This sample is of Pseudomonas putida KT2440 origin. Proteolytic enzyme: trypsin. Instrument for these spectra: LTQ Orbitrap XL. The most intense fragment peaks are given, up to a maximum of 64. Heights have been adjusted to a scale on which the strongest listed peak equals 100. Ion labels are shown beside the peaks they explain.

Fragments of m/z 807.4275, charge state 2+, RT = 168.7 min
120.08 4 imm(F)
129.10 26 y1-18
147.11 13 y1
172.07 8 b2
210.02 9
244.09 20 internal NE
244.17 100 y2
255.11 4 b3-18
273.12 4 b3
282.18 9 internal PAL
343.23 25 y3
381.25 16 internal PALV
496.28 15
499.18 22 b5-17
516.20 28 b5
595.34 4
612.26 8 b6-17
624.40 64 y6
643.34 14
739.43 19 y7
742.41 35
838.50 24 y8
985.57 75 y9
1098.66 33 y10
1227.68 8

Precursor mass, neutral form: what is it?
The value is 1612.840 Da, the product of (m/z − 1.00728) and 2.

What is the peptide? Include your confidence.
NGTNEIFVDPALVPK, 0.99

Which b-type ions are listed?
b2, b3 and b5.